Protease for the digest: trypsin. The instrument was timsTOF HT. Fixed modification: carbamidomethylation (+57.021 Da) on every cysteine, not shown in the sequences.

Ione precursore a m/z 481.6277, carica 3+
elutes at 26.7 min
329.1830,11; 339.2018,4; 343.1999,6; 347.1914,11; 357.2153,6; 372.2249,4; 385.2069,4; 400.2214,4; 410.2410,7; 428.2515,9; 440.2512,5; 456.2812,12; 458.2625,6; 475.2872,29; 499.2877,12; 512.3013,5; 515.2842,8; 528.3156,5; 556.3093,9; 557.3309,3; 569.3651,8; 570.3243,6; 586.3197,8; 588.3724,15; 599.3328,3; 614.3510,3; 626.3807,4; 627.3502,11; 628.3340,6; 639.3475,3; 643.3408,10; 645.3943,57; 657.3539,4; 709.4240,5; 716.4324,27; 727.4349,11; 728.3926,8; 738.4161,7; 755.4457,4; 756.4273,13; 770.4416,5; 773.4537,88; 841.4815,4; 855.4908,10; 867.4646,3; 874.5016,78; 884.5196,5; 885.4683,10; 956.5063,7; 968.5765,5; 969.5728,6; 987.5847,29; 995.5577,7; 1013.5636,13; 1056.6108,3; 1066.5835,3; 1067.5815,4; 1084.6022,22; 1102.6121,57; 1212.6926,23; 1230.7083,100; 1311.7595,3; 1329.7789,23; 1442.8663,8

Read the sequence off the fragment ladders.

The precursor, m/z 481.6277 with charge state 3+, has neutral mass 1441.861 Da.

For the y series, read from the C-terminus and start from water plus a proton (19.018):
y 347.1914: +328.1736 = a gap that this step does not resolve
y 475.2872: +128.0958 = K
y 588.3724: +113.0852 = L/I
y 645.3943: +57.0219 = G
y 716.4324: +71.0381 = A
y 773.4537: +57.0213 = G
y 874.5016: +101.0479 = T
y 987.5847: +113.0831 = L/I
y 1102.6121: +115.0274 = D
y 1230.7083: +128.0962 = K
y 1329.7789: +99.0706 = V
Step from the final y ion to the whole peptide (MH+): 113.09 = L/I

The b-ion series, read from the N-terminus, with a start of 1.007 (one proton):
b 456.2812: +455.2739 = a gap that this step does not resolve
b 569.3651: +113.0839 = L/I
b 727.4349: +158.0698 = a gap, perhaps A + S, or G + T
b 855.4908: +128.0559 = a gap, perhaps Q, or A + G
b 968.5765: +113.0857 = L/I

Combined: LVKDLTGAGLK<328.1736>. These steps give only the mass of each gap. L = Leu or Ile.

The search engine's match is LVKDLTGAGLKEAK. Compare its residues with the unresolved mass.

EAK weighs 328.175, for the gap of 328.1736.
Calculated mass 1441.850 Da; observed 1441.861 Da.

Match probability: 99%
Interpreted peaks: 347.19 = y_3 | 475.29 = y_4 | 588.37 = y_5 | 645.39 = y_6 | 716.43 = y_7 | 773.45 = y_8 | 874.50 = y_9 | 987.58 = y_10 | 1102.61 = y_11 | 1230.71 = y_12 | 1329.78 = y_13 | 456.28 = b_4 | 569.37 = b_5 | 727.43 = b_7 | 855.49 = b_9 | 428.25 = b_9^2+ | 968.58 = b_10 | 329.18 = y_3-H2O | 458.26 = y_4-NH3 | 755.45 = y_8-H2O | 756.43 = y_8-NH3 | 969.57 = y_10-H2O | 1084.60 = y_11-H2O | 1212.69 = y_12-H2O | 1311.76 = y_13-H2O | 709.42 = b_7-H2O | 1442.87 = prec | 343.20 = int. VKD | 357.22 = int. KDL